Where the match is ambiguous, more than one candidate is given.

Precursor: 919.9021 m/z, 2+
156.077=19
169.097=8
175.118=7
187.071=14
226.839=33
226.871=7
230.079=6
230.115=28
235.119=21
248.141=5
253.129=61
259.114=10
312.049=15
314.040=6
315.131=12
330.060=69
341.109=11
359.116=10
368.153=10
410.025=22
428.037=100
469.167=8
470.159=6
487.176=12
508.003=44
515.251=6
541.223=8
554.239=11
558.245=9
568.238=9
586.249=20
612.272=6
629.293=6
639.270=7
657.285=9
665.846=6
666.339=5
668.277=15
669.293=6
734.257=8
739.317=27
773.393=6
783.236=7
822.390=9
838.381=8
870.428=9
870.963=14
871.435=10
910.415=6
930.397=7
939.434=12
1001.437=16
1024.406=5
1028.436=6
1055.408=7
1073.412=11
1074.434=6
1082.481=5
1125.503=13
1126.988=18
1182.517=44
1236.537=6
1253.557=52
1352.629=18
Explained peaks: y1 = 156.08, internal-GE = 187.07, b3 = 230.08, y2-H2O = 235.12, y2 = 253.13, internal-GEQ = 315.13, b4-H2O = 341.11, b4 = 359.12, y3 = 368.15, b5-H2O = 469.17, b5-NH3 = 470.16, b5 = 487.18, y4 = 554.24, b6-H2O = 568.24, b6 = 586.25, a7 = 629.29, b7-H2O = 639.27, b7 = 657.29, y5 = 668.28, y6 = 739.32, y7 = 838.38, y8 = 939.43, b12-H2O = 1082.48, y10 = 1125.50, y11 = 1182.52, y12-NH3 = 1236.54, y12 = 1253.56, y13 = 1352.63
Sequence: GDGEQVAGGETVANWDPH [0.99]
Modified residues: none; Formula: C77H111N23O30; Calculated mass: 1837.7867 Da; Precursor error: +1.6 ppm; Explained intensity: 45%; Backbone bonds with an ion: 14 of 17; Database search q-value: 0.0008; Protein match: DNA-directed RNA polymerase subunit beta' (rpoC, P0A8T8); Measured neutral mass: 1837.790 Da; Specificity: one end was not made by the enzyme

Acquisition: The sample derives from Escherichia coli. Recorded for this sample: material: cells. Proteins were subjected to digestion with trypsin. The experiment used HCD for fragmentation.